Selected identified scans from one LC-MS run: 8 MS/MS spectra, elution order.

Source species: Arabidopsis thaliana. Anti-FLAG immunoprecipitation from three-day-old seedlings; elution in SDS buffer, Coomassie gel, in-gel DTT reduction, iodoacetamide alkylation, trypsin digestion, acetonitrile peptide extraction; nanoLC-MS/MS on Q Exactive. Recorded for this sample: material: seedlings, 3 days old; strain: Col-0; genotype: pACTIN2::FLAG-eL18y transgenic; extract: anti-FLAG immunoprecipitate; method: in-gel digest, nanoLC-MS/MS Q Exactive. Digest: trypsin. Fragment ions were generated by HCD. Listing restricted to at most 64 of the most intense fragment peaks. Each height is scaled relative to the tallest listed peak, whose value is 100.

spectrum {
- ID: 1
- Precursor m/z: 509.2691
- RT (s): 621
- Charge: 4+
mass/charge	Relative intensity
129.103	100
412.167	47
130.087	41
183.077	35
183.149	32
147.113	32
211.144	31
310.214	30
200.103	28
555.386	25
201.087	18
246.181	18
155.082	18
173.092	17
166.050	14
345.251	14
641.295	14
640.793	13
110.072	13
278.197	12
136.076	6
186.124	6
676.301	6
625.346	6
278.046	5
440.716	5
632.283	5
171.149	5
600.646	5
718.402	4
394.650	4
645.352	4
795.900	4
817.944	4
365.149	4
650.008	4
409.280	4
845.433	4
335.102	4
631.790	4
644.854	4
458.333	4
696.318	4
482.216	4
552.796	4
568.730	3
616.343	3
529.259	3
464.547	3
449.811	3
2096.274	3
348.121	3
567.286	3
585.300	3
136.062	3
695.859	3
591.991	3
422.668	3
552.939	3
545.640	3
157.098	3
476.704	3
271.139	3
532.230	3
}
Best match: AQAEAEGKPSESKKPIVVK with a calcium ion in place of two protons (+37.947 Da) (unlocalised) (0.90)
Peak labels: y1-H2O at 129.103, b8²⁺ at 412.167, y1-NH3 at 130.087, b2-NH3 at 183.077, y1 at 147.113, int. PIV at 310.214, b2 at 200.103, y5 at 555.386, y2 at 246.181, y3 at 345.251, y5²⁺ at 278.197, b13²⁺ at 676.301, y15²⁺ at 817.944, int. PIVV at 409.280, y4 at 458.333, b11²⁺ at 568.730, int. PSESK at 529.259, y8²⁺ at 449.811, b3 at 271.139

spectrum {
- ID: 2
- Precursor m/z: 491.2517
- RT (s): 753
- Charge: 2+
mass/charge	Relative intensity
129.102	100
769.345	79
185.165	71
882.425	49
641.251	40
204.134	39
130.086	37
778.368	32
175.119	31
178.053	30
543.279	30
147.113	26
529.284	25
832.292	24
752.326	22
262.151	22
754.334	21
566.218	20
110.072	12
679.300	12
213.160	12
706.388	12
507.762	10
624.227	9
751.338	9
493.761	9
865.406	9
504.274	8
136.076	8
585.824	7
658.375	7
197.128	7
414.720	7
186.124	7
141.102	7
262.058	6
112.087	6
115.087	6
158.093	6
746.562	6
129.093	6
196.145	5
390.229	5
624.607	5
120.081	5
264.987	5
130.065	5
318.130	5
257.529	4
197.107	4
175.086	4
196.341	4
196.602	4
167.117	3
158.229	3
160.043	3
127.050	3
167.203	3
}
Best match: VLNTNVDGK, carrying a sodium ion in place of a proton (+21.982 Da) at an undetermined site (0.90)
Peak labels: y1-H2O at 129.102, y7 at 769.345, a2 at 185.165, y8 at 882.425, y2 at 204.134, y1-NH3 at 130.086, b7 at 778.368, y1 at 147.113, b2 at 213.160, y7-H2O at 751.338, y8-NH3 at 865.406, y2-H2O at 186.124

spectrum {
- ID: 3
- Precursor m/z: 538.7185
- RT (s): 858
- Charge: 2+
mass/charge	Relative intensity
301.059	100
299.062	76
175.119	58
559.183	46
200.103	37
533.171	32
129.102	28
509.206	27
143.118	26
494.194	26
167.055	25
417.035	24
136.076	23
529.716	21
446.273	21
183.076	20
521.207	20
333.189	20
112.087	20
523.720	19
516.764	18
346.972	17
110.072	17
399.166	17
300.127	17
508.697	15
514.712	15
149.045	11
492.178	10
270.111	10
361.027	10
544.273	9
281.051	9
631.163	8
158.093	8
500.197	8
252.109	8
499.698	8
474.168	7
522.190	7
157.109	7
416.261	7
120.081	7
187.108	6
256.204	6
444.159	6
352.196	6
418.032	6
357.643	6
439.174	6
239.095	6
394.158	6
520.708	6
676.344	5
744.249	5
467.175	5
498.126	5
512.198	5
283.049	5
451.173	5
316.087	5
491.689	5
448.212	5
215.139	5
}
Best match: AQYDDIASR, carrying a calcium ion in place of two protons (+37.947 Da) at an undetermined site (0.90)
Peak labels: y1 at 175.119, b2 at 200.103, y8-H2O²⁺ at 494.194, imm Y at 136.076, prec-H2O²⁺ at 529.716, y4 at 446.273, b2-NH3 at 183.076, y3 at 333.189, imm R-NH3 at 112.087, y5-NH3 at 544.273, b5 at 631.163, y1-NH3 at 158.093, y1-H2O at 157.109, y6²⁺ at 357.643, y7²⁺ at 439.174, b6 at 744.249, b4-H2O at 498.126

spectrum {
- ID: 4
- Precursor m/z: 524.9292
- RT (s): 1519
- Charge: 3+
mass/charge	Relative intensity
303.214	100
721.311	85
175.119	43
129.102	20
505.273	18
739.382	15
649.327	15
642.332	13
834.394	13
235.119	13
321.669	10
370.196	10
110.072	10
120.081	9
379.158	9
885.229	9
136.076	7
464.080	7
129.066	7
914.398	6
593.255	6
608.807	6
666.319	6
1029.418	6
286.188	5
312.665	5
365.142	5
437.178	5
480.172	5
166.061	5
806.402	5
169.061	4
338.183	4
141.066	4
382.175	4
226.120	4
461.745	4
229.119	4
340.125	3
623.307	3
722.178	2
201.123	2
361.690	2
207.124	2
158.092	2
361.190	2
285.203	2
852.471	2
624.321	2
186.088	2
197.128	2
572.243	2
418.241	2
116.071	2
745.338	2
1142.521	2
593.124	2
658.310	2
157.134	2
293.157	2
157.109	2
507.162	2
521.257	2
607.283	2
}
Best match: GALDGGLDIPHSDKR + a sodium ion in place of a proton (+21.982 Da) (site open) (0.90)
Peak labels: y2 at 303.214, b8 at 721.311, y1 at 175.119, y4 at 505.273, y6 at 739.382, y5 at 642.332, b9 at 834.394, int. PH at 235.119, y5²⁺ at 321.669, y6²⁺ at 370.196, imm H at 110.072, b4 at 379.158, b2 at 129.066, y12²⁺ at 666.319, y2-NH3 at 286.188, y5-H2O²⁺ at 312.665, int. LD(+21.98)GG at 365.142, int. PHSD at 437.178, a9 at 806.402, int. LD at 229.119, int. HSD at 340.125, int. LD-CO at 201.123, int. PH-CO at 207.124, y1-NH3 at 158.092, y6-H2O²⁺ at 361.190, y2-H2O at 285.203, y7 at 852.471, y5-H2O at 624.321, y3 at 418.241, y1-H2O at 157.109

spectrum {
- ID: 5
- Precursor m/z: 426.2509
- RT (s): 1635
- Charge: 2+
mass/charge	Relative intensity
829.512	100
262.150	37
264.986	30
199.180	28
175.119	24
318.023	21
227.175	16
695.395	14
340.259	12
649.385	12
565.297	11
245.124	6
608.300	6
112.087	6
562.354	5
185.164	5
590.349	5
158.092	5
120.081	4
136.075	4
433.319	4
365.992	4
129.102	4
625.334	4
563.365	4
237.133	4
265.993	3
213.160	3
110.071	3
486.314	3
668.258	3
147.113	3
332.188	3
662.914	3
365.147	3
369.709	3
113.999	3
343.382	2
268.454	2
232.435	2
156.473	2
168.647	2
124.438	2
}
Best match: LILVESR plus a sodium ion in place of a proton (+21.982 Da), site not determined (0.90)
Peak labels: y2 at 262.150, a2 at 199.180, y1 at 175.119, b2 at 227.175, b3 at 340.259, y2-NH3 at 245.124, y5-NH3 at 608.300, imm R-NH3 at 112.087, a5 at 562.354, b5 at 590.349, y1-NH3 at 158.092, y6²⁺ at 369.709

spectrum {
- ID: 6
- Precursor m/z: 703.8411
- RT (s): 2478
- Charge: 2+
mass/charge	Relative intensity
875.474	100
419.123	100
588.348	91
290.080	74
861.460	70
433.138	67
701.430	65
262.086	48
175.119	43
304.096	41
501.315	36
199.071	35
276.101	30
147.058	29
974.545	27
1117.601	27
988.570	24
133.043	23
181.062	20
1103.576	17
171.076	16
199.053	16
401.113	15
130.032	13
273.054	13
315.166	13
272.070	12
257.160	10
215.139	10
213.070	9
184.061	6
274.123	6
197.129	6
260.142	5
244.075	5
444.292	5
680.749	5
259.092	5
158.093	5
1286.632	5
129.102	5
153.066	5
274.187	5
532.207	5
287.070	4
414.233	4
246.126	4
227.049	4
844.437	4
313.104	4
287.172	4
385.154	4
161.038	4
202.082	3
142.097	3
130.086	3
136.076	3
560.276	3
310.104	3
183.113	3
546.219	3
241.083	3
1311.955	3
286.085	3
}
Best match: C(+57.02)EEIC(+71.04)LSGGLVR (0.90)
Elemental formula: C57H99N17O20S2; Mass error: -1.2 ppm; Residues the ladder does not order: C1-E2, G9-L10
Peak labels: y8 at 875.474, b3 at 419.123, y6 at 588.348, b2 at 290.080, y7 at 701.430, a2 at 262.086, y1 at 175.119, y5 at 501.315, y10 at 1117.601, a1 at 133.043, b3-H2O at 401.113, int. LSGG at 315.166, b2-H2O at 272.070, y2-NH3 at 257.160, y4 at 444.292, int. EE at 259.092, y1-NH3 at 158.093, y2 at 274.187, b4 at 532.207, int. SGG at 202.082, int. EEIC(+71.04) at 546.219, int. EE-H2O at 241.083

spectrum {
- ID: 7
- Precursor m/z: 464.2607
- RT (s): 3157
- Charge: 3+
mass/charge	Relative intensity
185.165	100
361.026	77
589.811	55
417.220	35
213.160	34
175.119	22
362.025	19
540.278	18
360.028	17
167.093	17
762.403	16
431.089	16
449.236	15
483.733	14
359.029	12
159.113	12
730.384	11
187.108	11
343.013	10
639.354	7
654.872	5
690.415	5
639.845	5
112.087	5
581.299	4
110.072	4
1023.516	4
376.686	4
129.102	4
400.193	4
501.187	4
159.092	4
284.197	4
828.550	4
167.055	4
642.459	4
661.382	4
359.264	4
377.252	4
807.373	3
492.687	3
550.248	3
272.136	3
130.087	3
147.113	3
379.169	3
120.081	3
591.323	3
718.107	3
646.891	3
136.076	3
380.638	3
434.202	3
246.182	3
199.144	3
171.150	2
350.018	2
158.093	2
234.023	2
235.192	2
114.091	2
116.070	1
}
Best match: LVVIVDVVDQNR + a sodium ion in place of a proton (+21.982 Da) (site open) (0.90)
Peak labels: a2 at 185.165, y10²⁺ at 589.811, y3 at 417.220, b2 at 213.160, y1 at 175.119, y9²⁺ at 540.278, int. VIVD(+21.98) at 449.236, y8²⁺ at 483.733, y6 at 730.384, imm R-NH3 at 112.087, y10-NH3²⁺ at 581.299, y3-NH3 at 400.193, b6 at 661.382, y2-NH3 at 272.136, y7²⁺ at 434.202, int. VV at 199.144, int. VV-CO at 171.150, y1-NH3 at 158.093

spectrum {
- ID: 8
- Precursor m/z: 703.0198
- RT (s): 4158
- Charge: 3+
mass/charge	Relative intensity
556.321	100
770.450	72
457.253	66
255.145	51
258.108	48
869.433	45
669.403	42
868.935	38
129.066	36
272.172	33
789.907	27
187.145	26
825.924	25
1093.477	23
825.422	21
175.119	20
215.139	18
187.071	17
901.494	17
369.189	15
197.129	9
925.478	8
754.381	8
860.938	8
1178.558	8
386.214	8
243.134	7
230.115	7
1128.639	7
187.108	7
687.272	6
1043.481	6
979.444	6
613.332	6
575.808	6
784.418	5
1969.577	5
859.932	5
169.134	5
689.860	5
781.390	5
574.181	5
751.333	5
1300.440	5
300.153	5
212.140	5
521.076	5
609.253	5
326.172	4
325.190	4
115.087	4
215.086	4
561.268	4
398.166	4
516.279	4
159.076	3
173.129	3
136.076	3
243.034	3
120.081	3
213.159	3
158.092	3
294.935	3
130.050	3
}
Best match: AGELSAAEIDNLMTIVANPR and a sodium ion in place of a proton (+21.982 Da), position not fixed by the fragments (0.90)
Peak labels: y5 at 556.321, y7 at 770.450, y4 at 457.253, y2-NH3 at 255.145, b3 at 258.108, y16²⁺ iso1 at 869.433, y6 at 669.403, y16²⁺ at 868.935, b2 at 129.066, y2 at 272.172, y14²⁺ at 789.907, int. TI-CO at 187.145, y15²⁺ iso1 at 825.924, b11 at 1093.477, y15²⁺ at 825.422, y1 at 175.119, int. TI at 215.139, int. GE at 187.071, y8 at 901.494, y3-NH3 at 369.189, int. TI-H2O at 197.129, y17²⁺ at 925.478, y13²⁺ at 754.381, y3 at 386.214, int. EL at 243.134, a3 at 230.115, b10 at 979.444, y16-H2O²⁺ at 859.932, y12²⁺ at 689.860, y14-NH3²⁺ at 781.390, int. GEL at 300.153, int. SA at 159.076, int. IV at 213.159, y1-NH3 at 158.092